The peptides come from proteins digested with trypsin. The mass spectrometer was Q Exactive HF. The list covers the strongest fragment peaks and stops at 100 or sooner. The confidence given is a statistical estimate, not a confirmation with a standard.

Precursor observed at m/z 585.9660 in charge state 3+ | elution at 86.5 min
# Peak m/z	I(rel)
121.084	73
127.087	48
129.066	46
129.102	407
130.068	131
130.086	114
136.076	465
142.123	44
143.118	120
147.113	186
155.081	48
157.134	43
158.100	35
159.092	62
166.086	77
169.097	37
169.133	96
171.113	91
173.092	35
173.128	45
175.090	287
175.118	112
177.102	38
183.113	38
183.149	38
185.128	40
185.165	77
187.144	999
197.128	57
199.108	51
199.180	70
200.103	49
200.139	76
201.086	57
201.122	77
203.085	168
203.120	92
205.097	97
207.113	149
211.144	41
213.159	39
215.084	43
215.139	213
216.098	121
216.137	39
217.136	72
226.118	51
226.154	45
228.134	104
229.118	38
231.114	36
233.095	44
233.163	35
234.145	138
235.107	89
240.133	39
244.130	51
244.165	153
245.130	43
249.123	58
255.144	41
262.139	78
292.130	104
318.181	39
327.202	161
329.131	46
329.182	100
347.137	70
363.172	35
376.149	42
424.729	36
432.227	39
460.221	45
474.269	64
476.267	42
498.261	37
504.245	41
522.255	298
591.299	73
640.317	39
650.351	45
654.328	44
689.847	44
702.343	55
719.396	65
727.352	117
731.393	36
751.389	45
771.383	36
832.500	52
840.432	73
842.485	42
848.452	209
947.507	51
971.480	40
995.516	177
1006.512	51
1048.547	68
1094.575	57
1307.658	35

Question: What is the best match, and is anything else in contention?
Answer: TIYAGAMTDIKDIESK
Confidence in the match: 99%
Next best: none close

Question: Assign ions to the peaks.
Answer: a2 187.144, immonium Y 136.076, y1-H2O 129.102, b2 215.139, y1 147.113, y2 234.145, y1-NH3 130.086, int. YAG 292.130, y5 591.299, y9 1048.547, y6 719.396, b2-H2O 197.128, y8 947.507, int. AGA 200.103, y13²⁺ 689.847, y12²⁺ 654.328, y4 476.267, y2-H2O 216.137, y14²⁺ 771.383, y12 1307.658, y3-H2O²⁺ 173.092

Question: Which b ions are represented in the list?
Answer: b2.

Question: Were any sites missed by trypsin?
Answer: The missed-cleavage count is 1, with no cut after K11.

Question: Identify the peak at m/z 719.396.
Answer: m/z 719.396 is identified as y6, representing the last 6 residues (KDIESK), charge 1+.